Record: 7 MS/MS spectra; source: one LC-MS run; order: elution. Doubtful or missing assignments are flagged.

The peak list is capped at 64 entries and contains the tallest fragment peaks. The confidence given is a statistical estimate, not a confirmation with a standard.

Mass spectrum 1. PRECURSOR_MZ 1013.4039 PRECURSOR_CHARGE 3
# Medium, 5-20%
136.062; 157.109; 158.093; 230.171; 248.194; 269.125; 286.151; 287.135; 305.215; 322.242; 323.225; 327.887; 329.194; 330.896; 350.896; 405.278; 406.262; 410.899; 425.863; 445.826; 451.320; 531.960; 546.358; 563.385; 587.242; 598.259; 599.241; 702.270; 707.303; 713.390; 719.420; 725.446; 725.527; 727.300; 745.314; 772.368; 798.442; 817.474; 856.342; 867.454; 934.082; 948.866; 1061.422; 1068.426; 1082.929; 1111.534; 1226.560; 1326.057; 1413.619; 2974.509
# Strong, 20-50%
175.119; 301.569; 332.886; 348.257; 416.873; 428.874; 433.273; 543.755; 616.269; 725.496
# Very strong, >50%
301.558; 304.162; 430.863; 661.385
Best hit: [TMTpro]-QLDHES[Phospho]DDADREDEERS[Phospho]QDER, 0.99
Mods: a TMTpro tag on the N-terminus, phosphorylation on S6 and phosphorylation on S17
Calculated monoisotopic mass: 3037.1896 Da
Species: Mus musculus
Fragment annotation:
175.119: y1 +R
304.162: y2 +E
433.273: b1 +[TMTpro]-Q
546.358: b2 +L
661.385: b3 +D
798.442: b4 +H
157.109: y1-H2O
158.093: y1-NH3
286.151: y2-H2O
287.135: y2-NH3
616.269: y5-H3PO4
772.368: y6-H3PO4
1111.534: b7-H3PO4
1226.560: b8-H3PO4
405.278: a1
305.215: whole tag

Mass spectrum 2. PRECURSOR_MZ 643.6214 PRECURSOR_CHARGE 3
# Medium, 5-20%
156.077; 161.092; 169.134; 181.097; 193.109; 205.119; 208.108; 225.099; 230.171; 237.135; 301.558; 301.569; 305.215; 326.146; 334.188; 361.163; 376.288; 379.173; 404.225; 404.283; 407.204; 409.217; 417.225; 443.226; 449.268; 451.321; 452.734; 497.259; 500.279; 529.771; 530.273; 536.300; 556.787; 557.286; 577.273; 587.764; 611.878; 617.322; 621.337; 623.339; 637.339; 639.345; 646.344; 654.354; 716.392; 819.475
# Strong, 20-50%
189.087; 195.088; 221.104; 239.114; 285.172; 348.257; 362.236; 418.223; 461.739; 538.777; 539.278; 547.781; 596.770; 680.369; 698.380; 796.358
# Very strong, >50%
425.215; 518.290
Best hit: [TMTpro]-GSSPTHS[Phospho]AT[Phospho]PVHTSV, 0.25 / [TMTpro]-GSSPT[Phospho]HSAT[Phospho]PVHTSV, 0.20 / [TMTpro]-GSS[Phospho]PTHSAT[Phospho]PVHTSV, 0.15 / [TMTpro]-GSSPT[Phospho]HS[Phospho]ATPVHTSV, 0.15 / anything else, 0.25
Fragment annotation, taking the likeliest candidate:
205.119: y2 +SV
443.226: y4 +HT
639.345: y6 +PV
362.236: b1 +[TMTpro]-G
449.268: b2 +S
536.300: b3 +S
425.215: y4-H2O
621.337: y6-H2O
518.290: b3-H2O
716.392: b5-H2O
596.770: b9-H3PO4^2
326.146: internal HTS
334.188: internal PVH
305.215: whole tag

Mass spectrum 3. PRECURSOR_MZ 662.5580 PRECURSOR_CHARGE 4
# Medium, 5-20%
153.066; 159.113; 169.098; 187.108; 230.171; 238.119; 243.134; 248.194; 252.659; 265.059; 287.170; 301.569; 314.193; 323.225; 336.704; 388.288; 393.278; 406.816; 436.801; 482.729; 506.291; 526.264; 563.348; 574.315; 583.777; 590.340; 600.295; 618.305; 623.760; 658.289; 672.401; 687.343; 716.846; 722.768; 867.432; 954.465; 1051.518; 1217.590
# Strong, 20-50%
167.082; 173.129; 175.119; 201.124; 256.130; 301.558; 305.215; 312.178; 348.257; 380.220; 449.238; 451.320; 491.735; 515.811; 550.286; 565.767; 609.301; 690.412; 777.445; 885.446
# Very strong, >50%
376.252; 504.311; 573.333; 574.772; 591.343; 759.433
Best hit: [TMTpro]-AQSVSLEGSAPS[Phospho]PS[Phospho]PTHTHHR, 0.85 / [TMTpro]-AQSVSLEGS[Phospho]APSPS[Phospho]PTHTHHR, 0.10
Mods: a TMTpro tag on the N-terminus, phosphorylation on S12 and phosphorylation on S14
Calculated monoisotopic mass: 2646.1913 Da
Species: Mus musculus
Fragment annotation, taking the likeliest candidate:
175.119: y1 +R
312.178: y2 +H
449.238: y3 +H
550.286: y4 +T
687.343: y5 +H
885.446: y7 +PT
376.252: b1 +[TMTpro]-A
504.311: b2 +Q
591.343: b3 +S
690.412: b4 +V
777.445: b5 +S
867.432: y7-H2O
954.465: y8-H3PO4
1051.518: y9-H3PO4
526.264: y9-H3PO4^2
573.333: b3-H2O
574.315: b3-NH3
672.401: b4-H2O
759.433: b5-H2O
348.257: a1
563.348: a3
159.113: internal SV-CO
169.098: internal AP
173.129: internal SL-CO
187.108: internal SV
201.124: internal SL
238.119: internal SAP-H2O
243.134: internal LE
256.130: internal SAP
265.059: internal PS[Phospho]
305.215: whole tag

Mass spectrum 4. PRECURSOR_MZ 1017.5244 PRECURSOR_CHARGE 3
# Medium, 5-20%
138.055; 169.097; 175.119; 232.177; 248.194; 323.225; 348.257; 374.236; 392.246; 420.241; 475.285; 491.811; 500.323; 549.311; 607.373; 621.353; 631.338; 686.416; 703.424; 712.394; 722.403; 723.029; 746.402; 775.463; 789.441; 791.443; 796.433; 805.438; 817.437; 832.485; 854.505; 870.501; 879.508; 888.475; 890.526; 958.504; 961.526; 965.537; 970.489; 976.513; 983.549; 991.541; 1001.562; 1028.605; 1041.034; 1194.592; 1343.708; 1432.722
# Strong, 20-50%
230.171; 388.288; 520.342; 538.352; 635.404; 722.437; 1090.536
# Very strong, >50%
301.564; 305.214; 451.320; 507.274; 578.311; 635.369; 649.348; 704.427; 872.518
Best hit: [TMTpro]-SDAAPAASDSK[TMTpro]PSSAEPAPS[Phospho]SK[TMTpro], 0.80 / [TMTpro]-SDAAPAASDSK[TMTpro]PSSAEPAPSS[Phospho]K[TMTpro], 0.15
Species: Mus musculus
Fragment annotation, taking the likeliest candidate:
451.320: y1 +K[TMTpro]
538.352: y2 +S
970.489: y6
392.246: b1 +[TMTpro]-S
507.274: b2 +D
578.311: b3 +A
649.348: b4 +A
746.402: b5 +P
817.437: b6 +A
888.475: b7 +A
1090.536: b9 +SD
805.438: b11^2 +SK[TMTpro]
976.513: b15^2
1041.034: b16^2 +E
520.342: y2-H2O
607.373: y3-H3PO4
704.427: y4-H3PO4
775.463: y5-H3PO4
872.518: y6-H3PO4
1001.562: y7-H3PO4
1343.708: y11-H3PO4
631.338: b4-H2O
796.433: b11-H2O^2
621.353: a4
789.441: a6
169.097: internal AP
635.369: internal DSK[TMTpro]
722.403: internal SDSK[TMTpro]
305.214: whole tag

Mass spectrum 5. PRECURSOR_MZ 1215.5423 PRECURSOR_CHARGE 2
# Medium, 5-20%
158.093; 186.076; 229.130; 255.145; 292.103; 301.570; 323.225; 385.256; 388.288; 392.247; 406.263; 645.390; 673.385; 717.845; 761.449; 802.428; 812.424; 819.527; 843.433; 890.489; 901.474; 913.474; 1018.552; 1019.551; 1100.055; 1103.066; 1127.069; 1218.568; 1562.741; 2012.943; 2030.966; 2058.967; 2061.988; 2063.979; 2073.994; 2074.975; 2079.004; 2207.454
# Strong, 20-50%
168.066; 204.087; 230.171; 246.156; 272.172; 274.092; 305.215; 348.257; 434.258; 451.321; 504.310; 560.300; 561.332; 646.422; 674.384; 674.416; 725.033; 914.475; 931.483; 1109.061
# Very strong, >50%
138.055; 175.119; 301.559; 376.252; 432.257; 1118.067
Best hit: [TMTpro]-AQGLSEQTS[Phospho]DTSS[Phospho]LESVAR, 0.35 / [TMTpro]-AQGLSEQTS[Phospho]DTS[Phospho]SLESVAR, 0.15 / [TMTpro]-AQGLSEQTS[Phospho]DT[Phospho]SSLESVAR, 0.15 / [TMTpro]-AQGLSEQT[Phospho]SDTSS[Phospho]LESVAR, 0.15 / anything else, 0.20
Species: Mus musculus
Fragment annotation, taking the likeliest candidate:
175.119: y1 +R
246.156: y2 +A
432.257: y4 +SV
674.384: y6 +LE
376.252: b1 +[TMTpro]-A
504.310: b2 +Q
561.332: b3 +G
674.416: b4 +L
761.449: b5 +S
890.489: b6 +E
1018.552: b7 +Q
158.093: y1-NH3
229.130: y2-NH3
931.483: y9-H3PO4
348.257: a1
646.422: a4
305.215: whole tag

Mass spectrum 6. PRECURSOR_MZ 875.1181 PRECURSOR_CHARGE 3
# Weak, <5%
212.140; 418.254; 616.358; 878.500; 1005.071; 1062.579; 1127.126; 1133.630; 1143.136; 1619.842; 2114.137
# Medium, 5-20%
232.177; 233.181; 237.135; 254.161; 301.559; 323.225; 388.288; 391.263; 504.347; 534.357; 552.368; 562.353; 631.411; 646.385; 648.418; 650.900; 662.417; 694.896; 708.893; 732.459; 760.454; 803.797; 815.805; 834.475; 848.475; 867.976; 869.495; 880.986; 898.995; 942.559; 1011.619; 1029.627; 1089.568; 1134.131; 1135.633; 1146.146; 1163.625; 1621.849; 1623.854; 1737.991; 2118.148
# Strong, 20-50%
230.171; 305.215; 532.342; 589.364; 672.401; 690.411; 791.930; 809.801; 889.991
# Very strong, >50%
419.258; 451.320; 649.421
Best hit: [TMTpro]-NLGTPTSSTPRPS[Phospho]IT[Phospho]PTK[TMTpro], 0.90 / [TMTpro]-NLGTPTSST[Phospho]PRPSIT[Phospho]PTK[TMTpro], 0.05
Mods: a TMTpro tag on the N-terminus, phosphorylation on S13, phosphorylation on T15 and a TMTpro tag on K18
Calculated monoisotopic mass: 2622.3316 Da
Fragment annotation, taking the likeliest candidate:
451.320: y1 +K[TMTpro]
552.368: y2 +T
649.421: y3 +P
419.258: b1 +[TMTpro]-N
532.342: b2 +L
589.364: b3 +G
690.411: b4 +T
1062.579: b8
1163.625: b9 +T
708.893: b11^2 +PR
534.357: y2-H2O
631.411: y3-H2O
732.459: y4-H3PO4
672.401: b4-H2O
791.930: b13-H3PO4^2
848.475: b14-H3PO4^2
391.263: a1
504.347: a2
662.417: a4
1135.633: a9
254.161: internal PR
305.215: whole tag

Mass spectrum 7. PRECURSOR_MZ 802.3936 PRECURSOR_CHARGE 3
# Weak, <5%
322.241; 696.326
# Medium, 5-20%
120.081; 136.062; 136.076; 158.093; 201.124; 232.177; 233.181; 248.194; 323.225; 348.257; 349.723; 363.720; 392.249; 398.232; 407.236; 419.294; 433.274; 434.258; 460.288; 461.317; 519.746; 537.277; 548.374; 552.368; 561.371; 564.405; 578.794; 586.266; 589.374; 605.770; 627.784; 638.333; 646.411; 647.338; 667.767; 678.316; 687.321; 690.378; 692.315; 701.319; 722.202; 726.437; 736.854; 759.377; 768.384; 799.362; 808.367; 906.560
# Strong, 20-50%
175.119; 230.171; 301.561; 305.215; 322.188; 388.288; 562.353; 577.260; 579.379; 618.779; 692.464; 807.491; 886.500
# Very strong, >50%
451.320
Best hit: [TMTpro]-RQHS[Phospho]YDT[Phospho]FVDLQK[TMTpro], 0.50 / [TMTpro]-RQHS[Phospho]Y[Phospho]DTFVDLQK[TMTpro], 0.45
Species: Mus musculus
Fragment annotation, taking the likeliest candidate:
451.320: y1 +K[TMTpro]
579.379: y2 +Q
692.464: y3 +L
807.491: y4 +D
906.560: y5 +V
461.317: b1 +[TMTpro]-R
589.374: b2 +Q
726.437: b3 +H
363.720: b3^2
586.266: b6^2 +S[Phospho]YD
561.371: y2-H2O
562.353: y2-NH3
398.232: b4-H3PO4^2
519.746: b5-H2O^2
537.277: b6-H3PO4^2
577.260: b6-H2O^2
627.784: b7-H3PO4^2
667.767: b7-H2O^2
701.319: b8-H3PO4^2
808.367: b10-H3PO4^2
120.081: imm(F)
136.076: imm(Y)
305.215: whole tag

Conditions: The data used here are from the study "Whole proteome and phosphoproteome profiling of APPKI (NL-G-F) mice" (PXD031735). Organism of origin: Mus musculus. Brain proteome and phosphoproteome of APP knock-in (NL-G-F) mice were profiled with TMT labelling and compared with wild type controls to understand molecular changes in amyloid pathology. The sample: material: brain. Protein cleavage by trypsin. Fragmentation: HCD; instrument: Q Exactive HF.